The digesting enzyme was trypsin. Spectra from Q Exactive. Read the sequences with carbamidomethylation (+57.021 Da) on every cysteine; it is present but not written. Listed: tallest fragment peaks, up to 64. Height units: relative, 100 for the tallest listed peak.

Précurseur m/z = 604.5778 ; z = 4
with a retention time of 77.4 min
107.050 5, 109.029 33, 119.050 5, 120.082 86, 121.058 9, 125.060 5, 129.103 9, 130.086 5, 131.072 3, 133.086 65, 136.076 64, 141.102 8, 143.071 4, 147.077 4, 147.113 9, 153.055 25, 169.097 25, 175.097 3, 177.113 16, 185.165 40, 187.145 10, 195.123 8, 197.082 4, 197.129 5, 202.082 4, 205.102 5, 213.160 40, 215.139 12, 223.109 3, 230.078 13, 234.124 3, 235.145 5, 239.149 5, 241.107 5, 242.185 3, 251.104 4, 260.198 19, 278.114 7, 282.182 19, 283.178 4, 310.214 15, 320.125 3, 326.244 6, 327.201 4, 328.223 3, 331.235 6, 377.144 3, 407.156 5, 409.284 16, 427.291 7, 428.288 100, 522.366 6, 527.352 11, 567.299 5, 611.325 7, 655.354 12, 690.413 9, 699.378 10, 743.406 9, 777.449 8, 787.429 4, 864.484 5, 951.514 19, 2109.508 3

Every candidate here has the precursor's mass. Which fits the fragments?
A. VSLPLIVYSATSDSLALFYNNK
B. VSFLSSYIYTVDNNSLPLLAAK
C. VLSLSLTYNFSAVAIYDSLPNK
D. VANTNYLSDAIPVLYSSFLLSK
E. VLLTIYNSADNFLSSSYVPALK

Result: E, VLLTIYNSADNFLSSSYVPALK.

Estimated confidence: almost certain
Fragment annotation: 428.29 y4, 120.08 immonium F, 136.08 immonium Y, 185.17 a2, 213.16 b2, 169.10 internal-PA, 951.51 y9, 260.20 y2, 282.18 internal-PAL, 409.28 b4-H2O, 310.21 internal-LLT-H2O, 230.08 internal-DN, 215.14 internal-LT, 527.35 y5, 187.15 internal-LT-CO, 690.41 y6, 129.10 y1-H2O, 147.11 y1, 141.10 internal-PA-CO, 777.45 y7, 427.29 b4, 278.11 internal-YN, 522.37 b5-H2O, 326.24 b3, 331.24 y3, 130.09 y1-NH3, 864.48 y8, 197.13 internal-VP, 251.10 internal-SY, 202.08 internal-NS, 328.22 internal-LLT, 223.11 internal-SY-CO, 377.14 internal-DNF, 242.19 y2-H2O